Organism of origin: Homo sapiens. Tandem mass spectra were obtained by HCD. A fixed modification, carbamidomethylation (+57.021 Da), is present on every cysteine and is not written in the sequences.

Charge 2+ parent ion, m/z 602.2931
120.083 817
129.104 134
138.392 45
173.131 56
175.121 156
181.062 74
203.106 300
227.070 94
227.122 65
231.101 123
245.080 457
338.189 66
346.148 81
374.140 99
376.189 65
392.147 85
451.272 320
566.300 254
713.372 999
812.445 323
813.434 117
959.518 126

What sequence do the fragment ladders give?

The precursor ion (m/z 602.2931, charge 2+) has a neutral mass of 1202.572 Da.

y series, reading in from the C-terminus, initial value water plus a proton (19.018):
y1 175.121: +156.103 = R
y2 338.189: +163.068 = Y
y3 451.272: +113.083 = L/I
y4 566.300: +115.028 = D
y5 713.372: +147.072 = F
y6 812.445: +99.073 = V
y7 959.518: +147.073 = F
From the end of the y ladder to the whole peptide (MH+): 244.06 = tentatively D + E, order unknown

b series, read from the N-terminus, beginning at a proton (1.007):
b2 245.080: +244.073 = tentatively D + E, or M(+15.99) + P, order unknown
b3 392.147: +147.067 = F

So far the sequence reads (244.073 Da)FVFDLYR, with masses in place of the unread parts. Each L may be isoleucine.

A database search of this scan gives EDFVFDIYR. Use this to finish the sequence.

244.073: ED, 244.070 by calculation
The whole peptide comes to 1202.561 Da, against 1202.572 measured.

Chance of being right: 0.99
Peak labels: 120.083 is immonium F; 175.121 is y1; 227.070 is b2-H2O; 245.080 is b2; 338.189 is y2; 374.140 is b3-H2O; 376.189 is int. FDI; 392.147 is b3; 451.272 is y3; 566.300 is y4; 713.372 is y5; 812.445 is y6; 959.518 is y7